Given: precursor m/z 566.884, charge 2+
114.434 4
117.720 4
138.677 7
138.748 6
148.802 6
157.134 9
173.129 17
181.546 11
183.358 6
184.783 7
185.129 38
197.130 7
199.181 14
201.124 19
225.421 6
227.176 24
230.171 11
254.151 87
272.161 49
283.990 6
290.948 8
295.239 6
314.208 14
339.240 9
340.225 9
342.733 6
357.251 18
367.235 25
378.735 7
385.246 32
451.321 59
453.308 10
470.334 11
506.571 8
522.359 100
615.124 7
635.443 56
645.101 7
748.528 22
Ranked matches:
#1 IASLLLAK[TMTpro] [99%]
Elemental formula: C47[13C]7H98N10[15N]2O13
Theoretical neutral mass: 1131.7552 Da
Matched intensity: 77%
Backbone bonds with an ion: 6 of 7
Source protein: HECT domain E3 ubiquitin protein ligase 4 (Hectd4, E9Q2E4)
Location: 1895-1902
Taxon: Mus musculus
Assigned peaks: y2 (522.359), b3-H2O (254.151), y1 (451.321), y3 (635.443), b3 (272.161), b2 (185.129), b4 (385.246), b4-H2O (367.235), internal LL (227.176), y4 (748.528), internal SL (201.124), a4 (357.251), internal SL-CO (173.129), internal SLL (314.208), internal LL-CO (199.181), a2 (157.134)

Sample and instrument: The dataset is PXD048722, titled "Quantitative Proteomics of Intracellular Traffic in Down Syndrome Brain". The specimen is from Mus musculus. Conditions of this sample: strain: Ts65Dn x B6C3F1 offspring; material: cerebral cortex synaptic fraction; extract: Triton-insoluble synaptic fraction. The proteins had been digested by trypsin. The instrument in this experiment was Orbitrap Fusion.